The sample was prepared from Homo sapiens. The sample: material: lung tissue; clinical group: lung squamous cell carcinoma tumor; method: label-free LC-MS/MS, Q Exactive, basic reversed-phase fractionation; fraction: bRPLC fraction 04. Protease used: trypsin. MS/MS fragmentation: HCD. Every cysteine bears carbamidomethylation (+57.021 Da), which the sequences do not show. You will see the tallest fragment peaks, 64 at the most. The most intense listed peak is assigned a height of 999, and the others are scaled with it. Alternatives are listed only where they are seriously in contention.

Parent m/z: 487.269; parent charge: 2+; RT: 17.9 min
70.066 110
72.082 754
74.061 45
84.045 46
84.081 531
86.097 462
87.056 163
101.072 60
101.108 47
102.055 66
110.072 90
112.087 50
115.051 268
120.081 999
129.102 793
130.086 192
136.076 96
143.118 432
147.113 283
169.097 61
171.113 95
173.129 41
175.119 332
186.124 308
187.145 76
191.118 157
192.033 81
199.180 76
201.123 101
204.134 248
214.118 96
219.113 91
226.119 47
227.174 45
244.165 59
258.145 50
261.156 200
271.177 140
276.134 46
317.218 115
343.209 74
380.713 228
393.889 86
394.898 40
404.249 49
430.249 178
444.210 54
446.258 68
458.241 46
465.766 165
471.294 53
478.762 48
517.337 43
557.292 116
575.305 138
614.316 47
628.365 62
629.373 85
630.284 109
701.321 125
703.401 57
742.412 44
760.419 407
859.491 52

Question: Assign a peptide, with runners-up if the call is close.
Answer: [Carbamyl]-AVGKEELGK, probability 0.99

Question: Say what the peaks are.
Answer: 129.10 y1-H2O; 72.08 imm V; 84.08 imm K-NH3; 86.10 imm L/I; 143.12 internal-LG-CO; 760.42 y7; 186.12 a2; 147.11 y1; 115.05 b1; 204.13 y2; 380.71 y7++; 130.09 y1-NH3; 430.25 y8++; 87.06 a1; 191.12 b4-H2O++; 575.31 y5; 557.29 y5-H2O; 317.22 y3; 214.12 b2; 171.11 internal-LG; 446.26 y4; 102.06 imm E; 703.40 y6; 444.21 internal-GKEE; 859.49 y8; 258.15 internal-KE; 478.76 precursor-NH3++; 101.11 imm K; 84.05 imm E-H2O; 742.41 y7-H2O

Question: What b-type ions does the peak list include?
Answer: b1 and b2.

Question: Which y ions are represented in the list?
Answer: y1, y2, y3, y4, y5, y6, y7 and y8.